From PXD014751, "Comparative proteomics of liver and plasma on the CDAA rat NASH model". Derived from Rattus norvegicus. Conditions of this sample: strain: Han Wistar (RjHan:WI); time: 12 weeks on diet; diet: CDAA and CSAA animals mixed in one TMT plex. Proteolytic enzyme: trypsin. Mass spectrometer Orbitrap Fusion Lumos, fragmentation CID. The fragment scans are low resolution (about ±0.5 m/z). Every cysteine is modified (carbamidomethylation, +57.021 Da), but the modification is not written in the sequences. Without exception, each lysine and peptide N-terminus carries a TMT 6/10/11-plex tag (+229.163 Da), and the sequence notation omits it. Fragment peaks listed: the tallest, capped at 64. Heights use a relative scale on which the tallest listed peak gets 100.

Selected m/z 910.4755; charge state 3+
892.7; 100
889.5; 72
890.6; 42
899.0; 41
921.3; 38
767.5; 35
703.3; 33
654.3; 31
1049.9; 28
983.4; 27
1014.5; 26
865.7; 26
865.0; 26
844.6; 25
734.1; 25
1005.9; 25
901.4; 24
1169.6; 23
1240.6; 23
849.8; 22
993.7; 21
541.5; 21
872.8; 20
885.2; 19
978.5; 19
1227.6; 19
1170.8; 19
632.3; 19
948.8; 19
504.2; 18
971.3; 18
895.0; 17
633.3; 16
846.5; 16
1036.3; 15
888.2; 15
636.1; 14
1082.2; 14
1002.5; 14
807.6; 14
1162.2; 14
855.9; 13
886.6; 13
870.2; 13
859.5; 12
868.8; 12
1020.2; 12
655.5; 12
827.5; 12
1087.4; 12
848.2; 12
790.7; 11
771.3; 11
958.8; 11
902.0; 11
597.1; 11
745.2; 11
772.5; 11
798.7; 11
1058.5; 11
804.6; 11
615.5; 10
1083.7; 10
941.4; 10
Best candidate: VLVIITDGEASDNGNIDAAQDITR
Confidence: 0.99
Modified residues: only the fixed ones | Formula: C112[13C]4H194N31[15N]O43 | Calculated mass: 2728.4082 Da | Precursor error: -1.3 ppm | Precursor neutral mass: 2728.405 Da
Peak identities: [(504.2, "y4"), (632.3, "y5"), (703.3, "y6"), (889.5, "y8"), (1002.5, "y9"), (745.2, "y14^2"), (654.3, "b4"), (767.5, "b5"), (1169.6, "b9"), (1240.6, "b10"), (807.6, "b14^2"), (921.3, "b16^2"), (978.5, "b17^2"), (1227.6, "b22^2"), (655.5, "b4 M+1"), (890.6, "y8 M+1")]